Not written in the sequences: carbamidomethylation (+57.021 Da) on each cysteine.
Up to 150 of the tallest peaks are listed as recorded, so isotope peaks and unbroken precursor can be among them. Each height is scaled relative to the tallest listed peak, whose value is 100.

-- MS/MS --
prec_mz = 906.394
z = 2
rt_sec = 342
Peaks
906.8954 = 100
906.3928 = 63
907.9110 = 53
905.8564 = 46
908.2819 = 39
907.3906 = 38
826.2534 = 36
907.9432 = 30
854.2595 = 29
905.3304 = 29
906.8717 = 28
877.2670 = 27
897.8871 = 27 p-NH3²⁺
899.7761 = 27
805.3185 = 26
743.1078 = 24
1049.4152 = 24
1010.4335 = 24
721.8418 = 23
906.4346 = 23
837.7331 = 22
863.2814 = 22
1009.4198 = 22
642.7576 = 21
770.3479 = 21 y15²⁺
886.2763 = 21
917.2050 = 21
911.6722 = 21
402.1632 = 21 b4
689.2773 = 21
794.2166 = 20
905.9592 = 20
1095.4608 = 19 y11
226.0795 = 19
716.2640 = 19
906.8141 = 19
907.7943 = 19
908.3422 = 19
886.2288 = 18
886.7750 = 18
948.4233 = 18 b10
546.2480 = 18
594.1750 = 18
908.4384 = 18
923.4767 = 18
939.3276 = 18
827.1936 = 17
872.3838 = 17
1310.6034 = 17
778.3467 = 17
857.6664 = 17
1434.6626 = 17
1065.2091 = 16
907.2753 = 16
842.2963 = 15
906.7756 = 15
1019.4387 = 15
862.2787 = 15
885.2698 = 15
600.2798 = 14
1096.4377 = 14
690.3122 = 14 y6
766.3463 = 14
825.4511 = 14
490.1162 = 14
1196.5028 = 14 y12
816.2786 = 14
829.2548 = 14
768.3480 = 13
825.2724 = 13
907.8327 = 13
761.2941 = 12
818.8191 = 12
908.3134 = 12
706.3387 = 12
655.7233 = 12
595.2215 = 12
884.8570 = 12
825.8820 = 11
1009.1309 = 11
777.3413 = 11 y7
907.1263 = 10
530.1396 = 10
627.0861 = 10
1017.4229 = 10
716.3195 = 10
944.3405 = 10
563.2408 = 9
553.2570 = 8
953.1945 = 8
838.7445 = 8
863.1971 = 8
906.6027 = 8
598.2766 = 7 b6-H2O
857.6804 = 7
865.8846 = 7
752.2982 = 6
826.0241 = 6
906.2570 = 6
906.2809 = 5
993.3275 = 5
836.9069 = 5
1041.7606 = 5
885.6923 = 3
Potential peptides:
#1 ASNETLTSGSSSGSDQQR, probability 0.90
Modified residues: none
Elemental formula: C68H114N24O34
Share of listed intensity explained: 8%
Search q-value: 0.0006
Precursor neutral mass: 1810.773 Da

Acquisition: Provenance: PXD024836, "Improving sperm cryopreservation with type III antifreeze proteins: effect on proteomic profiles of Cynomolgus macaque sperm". The sample: organism: Macaca fascicularis; material: sperm. Proteolysis was carried out with trypsin. The mass spectrometer used for acquisition was timsTOF Pro.